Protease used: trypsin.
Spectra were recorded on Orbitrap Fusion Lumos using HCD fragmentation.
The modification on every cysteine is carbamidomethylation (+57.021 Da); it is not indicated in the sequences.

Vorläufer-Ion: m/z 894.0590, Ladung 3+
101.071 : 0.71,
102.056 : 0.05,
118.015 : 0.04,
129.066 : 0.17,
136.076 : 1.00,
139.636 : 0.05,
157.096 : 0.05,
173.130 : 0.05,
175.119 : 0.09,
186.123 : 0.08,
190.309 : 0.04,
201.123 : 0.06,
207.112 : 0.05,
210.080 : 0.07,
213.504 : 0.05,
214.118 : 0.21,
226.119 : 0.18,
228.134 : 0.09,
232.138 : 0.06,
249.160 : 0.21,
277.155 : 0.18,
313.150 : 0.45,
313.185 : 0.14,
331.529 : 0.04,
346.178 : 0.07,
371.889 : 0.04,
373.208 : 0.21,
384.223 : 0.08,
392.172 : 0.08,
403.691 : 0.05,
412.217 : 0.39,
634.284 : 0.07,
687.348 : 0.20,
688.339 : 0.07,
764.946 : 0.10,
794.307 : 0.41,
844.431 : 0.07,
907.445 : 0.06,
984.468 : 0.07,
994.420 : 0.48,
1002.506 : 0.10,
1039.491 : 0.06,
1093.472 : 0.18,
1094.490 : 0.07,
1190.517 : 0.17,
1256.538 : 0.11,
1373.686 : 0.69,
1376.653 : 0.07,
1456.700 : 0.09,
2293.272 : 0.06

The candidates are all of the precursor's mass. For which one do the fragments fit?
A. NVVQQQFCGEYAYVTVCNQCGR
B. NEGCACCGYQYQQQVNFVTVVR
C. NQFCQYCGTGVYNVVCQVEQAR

NVVQQQFCGEYAYVTVCNQCGR, choice A.

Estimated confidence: secure, 99%
Identified fragments:
- immonium Q, 101.071
- immonium E, 102.056
- immonium Y, 136.076
- y1, 175.119
- a2, 186.123
- b2, 214.118
- y2, 232.138
- b3, 313.185
- y3, 392.172
- y5, 634.284
- y6, 794.307
- b7, 844.431
- y8, 994.420
- y9, 1093.472
- b10, 1190.517
- y10, 1256.538